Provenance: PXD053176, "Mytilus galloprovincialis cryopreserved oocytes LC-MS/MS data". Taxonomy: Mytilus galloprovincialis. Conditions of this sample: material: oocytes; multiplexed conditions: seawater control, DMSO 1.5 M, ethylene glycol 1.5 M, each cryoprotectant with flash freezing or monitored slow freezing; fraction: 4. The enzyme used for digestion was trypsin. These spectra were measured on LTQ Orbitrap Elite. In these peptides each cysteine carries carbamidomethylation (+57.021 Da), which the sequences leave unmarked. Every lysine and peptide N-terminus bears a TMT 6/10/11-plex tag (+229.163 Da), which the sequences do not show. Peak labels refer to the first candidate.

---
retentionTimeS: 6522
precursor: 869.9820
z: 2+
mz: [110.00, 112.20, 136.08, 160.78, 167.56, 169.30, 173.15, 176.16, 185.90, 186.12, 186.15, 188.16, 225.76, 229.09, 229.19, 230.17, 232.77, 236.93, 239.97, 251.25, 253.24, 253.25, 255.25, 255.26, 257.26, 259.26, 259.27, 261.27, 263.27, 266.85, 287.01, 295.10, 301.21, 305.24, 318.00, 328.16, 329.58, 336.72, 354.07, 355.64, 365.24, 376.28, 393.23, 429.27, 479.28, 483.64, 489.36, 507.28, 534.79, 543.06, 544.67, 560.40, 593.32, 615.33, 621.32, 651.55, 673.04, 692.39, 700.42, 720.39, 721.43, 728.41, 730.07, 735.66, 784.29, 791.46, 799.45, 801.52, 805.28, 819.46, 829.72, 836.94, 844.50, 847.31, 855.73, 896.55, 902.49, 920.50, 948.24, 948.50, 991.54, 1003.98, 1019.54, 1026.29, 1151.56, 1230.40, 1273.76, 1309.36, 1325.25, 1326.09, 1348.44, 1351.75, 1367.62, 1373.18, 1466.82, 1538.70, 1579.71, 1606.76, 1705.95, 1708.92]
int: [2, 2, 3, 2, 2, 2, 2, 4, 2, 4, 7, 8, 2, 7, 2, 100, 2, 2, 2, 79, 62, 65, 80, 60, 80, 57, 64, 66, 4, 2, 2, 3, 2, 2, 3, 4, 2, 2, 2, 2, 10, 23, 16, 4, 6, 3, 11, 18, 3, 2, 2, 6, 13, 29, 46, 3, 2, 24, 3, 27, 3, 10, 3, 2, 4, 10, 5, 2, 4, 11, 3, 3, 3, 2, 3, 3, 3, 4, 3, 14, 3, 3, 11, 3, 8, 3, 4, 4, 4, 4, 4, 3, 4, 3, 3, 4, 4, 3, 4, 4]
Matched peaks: 376.28: y1, 489.36: y2, 560.40: y3, 791.46: y5, 920.50: y6, 393.23: b1, 507.28: b2, 621.32: b3, 720.39: b4, 819.46: b5, 948.50: b6, 1019.54: b7, 902.49: y6-H2O, 365.24: a1, 479.28: a2, 593.32: a3, 692.39: a4, 991.54: a7, 136.08: imm. Y, 230.17: intact tag
Peptide candidates: {"YNNVVEACALK": 0.99}
Modifications: only the fixed ones
Error: +0.3 ppm
Explained intensity: 29%
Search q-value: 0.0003
Organism: Mytilus galloprovincialis
Measured neutral mass: 1737.949 Da